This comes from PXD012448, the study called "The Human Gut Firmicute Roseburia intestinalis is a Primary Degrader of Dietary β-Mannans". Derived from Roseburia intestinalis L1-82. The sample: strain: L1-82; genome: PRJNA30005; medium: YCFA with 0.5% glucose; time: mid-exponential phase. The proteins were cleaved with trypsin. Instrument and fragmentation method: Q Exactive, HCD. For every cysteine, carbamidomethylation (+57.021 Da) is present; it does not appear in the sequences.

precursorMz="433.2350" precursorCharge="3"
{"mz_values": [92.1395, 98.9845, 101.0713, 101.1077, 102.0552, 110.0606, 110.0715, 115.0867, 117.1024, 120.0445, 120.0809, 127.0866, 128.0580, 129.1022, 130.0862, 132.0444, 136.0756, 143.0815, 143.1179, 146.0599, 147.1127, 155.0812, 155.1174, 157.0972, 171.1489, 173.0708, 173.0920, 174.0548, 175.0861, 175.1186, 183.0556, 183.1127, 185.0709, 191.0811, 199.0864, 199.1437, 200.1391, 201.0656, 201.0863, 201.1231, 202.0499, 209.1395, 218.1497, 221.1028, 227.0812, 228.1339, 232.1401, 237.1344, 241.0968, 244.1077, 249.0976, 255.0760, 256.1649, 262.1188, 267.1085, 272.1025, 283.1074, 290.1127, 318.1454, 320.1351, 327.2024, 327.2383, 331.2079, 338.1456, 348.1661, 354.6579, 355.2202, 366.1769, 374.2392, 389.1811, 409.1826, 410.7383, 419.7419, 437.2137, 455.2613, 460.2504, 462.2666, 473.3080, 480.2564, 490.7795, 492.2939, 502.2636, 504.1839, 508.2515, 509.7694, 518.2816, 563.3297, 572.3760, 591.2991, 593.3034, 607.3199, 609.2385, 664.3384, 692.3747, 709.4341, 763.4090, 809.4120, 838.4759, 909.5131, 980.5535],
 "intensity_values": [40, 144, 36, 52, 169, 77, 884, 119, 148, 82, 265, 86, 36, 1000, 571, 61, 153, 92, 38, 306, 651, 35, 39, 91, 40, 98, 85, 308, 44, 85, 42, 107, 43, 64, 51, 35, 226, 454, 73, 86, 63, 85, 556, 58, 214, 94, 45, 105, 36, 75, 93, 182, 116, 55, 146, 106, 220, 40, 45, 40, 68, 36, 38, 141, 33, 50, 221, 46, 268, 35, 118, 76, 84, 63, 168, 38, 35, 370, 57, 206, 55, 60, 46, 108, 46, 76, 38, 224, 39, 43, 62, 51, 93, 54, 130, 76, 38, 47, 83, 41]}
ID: VW[+31.9898]AAEHVVGVAK (prob. 90%)
Modifications: dioxidation on W2
Molecular formula: C59H92N16O17
Theoretical neutral mass: 1296.6826 Da
Species: Roseburia intestinalis
Matched peaks: 147.1127: y_1 +K; 218.1497: y_2 +A; 374.2392: y_4 +GV; 473.3080: y_5 +V; 572.3760: y_6 +V; 709.4341: y_7 +H; 355.2202: y_7++; 838.4759: y_8 +E; 419.7419: y_8++; 909.5131: y_9 +A; 455.2613: y_9++; 980.5535: y_10 +A; 490.7795: y_10++; 318.1454: b_2 +VW[+31.9898]; 389.1811: b_3 +A; 129.1022: y_1-H2O; 130.0862: y_1-NH3; 200.1391: y_2-H2O; 201.1231: y_2-NH3; 410.7383: y_8-H2O++; 591.2991: y_11-NH3++; 354.6579: b_6-H2O++; 228.1339: int. GVA; 256.1649: int. VVG; 320.1351: int. AEH-H2O; 327.2024: int. VGVA; 338.1456: int. AEH; 348.1661: int. EHV-H2O; 366.1769: int. EHV; 409.1826: int. AAEH; 437.2137: int. AEHV; 101.1077: imm. K; 102.0552: imm. E; 110.0715: imm. H